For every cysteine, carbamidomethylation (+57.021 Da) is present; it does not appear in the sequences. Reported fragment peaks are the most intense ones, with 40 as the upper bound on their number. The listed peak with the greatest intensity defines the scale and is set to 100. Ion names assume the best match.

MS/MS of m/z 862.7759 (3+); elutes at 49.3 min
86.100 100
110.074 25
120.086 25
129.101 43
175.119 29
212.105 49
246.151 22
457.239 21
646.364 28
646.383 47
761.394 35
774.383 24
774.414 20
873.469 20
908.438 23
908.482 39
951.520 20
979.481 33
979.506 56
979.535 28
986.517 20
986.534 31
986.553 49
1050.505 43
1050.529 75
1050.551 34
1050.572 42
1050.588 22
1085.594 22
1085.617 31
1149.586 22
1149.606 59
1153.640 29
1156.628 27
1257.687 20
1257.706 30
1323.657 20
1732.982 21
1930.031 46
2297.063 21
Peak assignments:
1149.606,y11+
979.506,y9+
908.482,y8+
761.394,y7+
1050.551,y10+
175.119,y1+
646.364,y6+
Rank 1: VEKPQAVDNIDDIVAAFDGIMVAR (80%); or VEKPQAVDNIDNIVAAFDGIMVAR as its M+1 isotope (10%)
More than one peptide fits the precursor and some of the fragments.
Observed mass: 2585.306 Da

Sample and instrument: Organism: Streptomyces globisporus. Mycelium sonicated in ammonium bicarbonate, TCA/acetone precipitation, DTT reduction, iodoacetamide alkylation, trypsin/LysC digestion; microflow C18 LC (90 min gradient) on a TripleTOF 5600, positive ESI, data-dependent acquisition. Cleaved with trypsin. Instrument: TripleTOF 5600.